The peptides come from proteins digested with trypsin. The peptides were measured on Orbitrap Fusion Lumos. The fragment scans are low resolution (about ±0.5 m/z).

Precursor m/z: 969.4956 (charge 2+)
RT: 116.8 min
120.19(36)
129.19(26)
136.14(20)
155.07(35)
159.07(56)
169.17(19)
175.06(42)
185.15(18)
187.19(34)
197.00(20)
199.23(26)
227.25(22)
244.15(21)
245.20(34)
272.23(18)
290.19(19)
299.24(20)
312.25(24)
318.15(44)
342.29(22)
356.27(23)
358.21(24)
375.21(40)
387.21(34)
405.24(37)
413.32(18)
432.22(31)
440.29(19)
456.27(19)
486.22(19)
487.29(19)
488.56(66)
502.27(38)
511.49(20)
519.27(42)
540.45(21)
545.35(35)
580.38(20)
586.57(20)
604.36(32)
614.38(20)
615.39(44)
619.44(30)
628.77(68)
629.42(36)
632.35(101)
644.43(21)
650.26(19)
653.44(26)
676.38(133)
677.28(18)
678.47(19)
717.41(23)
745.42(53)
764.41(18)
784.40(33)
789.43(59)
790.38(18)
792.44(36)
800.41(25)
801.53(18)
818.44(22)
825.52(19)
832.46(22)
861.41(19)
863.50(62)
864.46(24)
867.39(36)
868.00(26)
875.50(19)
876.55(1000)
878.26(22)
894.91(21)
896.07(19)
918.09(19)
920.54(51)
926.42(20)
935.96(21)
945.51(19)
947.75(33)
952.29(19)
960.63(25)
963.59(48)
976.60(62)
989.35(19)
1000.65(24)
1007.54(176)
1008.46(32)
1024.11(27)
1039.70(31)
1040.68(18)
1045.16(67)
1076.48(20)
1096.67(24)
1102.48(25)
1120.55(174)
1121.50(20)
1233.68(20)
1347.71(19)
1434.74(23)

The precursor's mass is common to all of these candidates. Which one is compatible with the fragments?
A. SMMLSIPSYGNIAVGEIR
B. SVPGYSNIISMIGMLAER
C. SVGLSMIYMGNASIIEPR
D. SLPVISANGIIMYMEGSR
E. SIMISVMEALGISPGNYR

B fits best. Matched b and y ion counts: 3 for A, 17 for B, 7 for C, 3 for D and 5 for E.

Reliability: near certain, 99%
Peak assignments: [(175.06, "y1"), (375.21, "y3"), (619.44, "y5"), (676.38, "y6"), (789.43, "y7"), (920.54, "y8"), (1007.54, "y9"), (1120.55, "y10"), (1233.68, "y11"), (1434.74, "y13"), (876.55, "y16 2+"), (187.19, "b2"), (818.44, "b8"), (358.21, "y3-NH3"), (800.41, "b8-H2O"), (159.07, "a2"), (960.63, "prec-H2O 2+"), (136.14, "imm Y"), (677.28, "y6 isotope"), (790.38, "y7 isotope"), (1008.46, "y9 isotope"), (1121.50, "y10 isotope")]